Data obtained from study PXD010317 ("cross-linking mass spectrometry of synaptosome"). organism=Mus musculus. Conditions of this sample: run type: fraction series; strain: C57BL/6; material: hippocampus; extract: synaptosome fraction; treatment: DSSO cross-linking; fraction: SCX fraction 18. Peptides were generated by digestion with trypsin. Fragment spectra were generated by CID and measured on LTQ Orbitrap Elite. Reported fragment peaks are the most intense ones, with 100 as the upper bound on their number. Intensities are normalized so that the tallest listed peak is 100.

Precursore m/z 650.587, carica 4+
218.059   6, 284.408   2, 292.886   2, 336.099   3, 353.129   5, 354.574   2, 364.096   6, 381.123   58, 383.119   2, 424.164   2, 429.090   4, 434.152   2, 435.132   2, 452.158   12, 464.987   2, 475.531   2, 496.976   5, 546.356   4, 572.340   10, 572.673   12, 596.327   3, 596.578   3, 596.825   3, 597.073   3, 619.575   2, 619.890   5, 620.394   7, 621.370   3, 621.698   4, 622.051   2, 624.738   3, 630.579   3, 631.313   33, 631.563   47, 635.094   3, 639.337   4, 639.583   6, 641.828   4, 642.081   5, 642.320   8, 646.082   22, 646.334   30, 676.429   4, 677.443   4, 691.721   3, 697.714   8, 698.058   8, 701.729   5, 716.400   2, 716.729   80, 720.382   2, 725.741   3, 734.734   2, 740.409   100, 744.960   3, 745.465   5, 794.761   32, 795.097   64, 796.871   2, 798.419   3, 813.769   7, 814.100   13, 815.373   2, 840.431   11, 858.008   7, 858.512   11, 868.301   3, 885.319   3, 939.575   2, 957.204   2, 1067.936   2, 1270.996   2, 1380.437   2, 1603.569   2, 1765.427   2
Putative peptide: C[Carbamidomethyl]GYAGS[Formyl]NFPEHIFPALVGRPIIR [high, 85%]
Mods: carbamidomethylation on C1 and formylation on S6
Formula: C119H179N33O31S
Monoisotopic mass: 2598.3165 Da
Bonds covered: 11 of 22
Residues the ladder does not order: S6-N7, P9-E10, P14-R23
Assignments:
ion	m/z
b2	218.059
a3	353.129
b3	381.123
a4	424.164
b4-H2O	434.152
b4	452.158
y13³⁺	496.976
y10²⁺	546.356
y15³⁺	572.340
y15³⁺ M+1	572.673
y11²⁺	619.890
y11²⁺ M+1	620.394
y16³⁺	621.370
y16³⁺ M+1	621.698
b11²⁺	624.738
parent-H2O⁴⁺	646.082
parent-NH3⁴⁺	646.334
y12²⁺	676.429
y18³⁺	697.714
y19³⁺	716.729
y20³⁺	740.409
y13²⁺	744.960
y13²⁺ M+1	745.465
y21³⁺	794.761
y21³⁺ M+1	795.097
y22³⁺	813.769
y22³⁺ M+1	814.100
y15²⁺	858.008
y15²⁺ M+1	858.512
b8-NH3	868.301
b8	885.319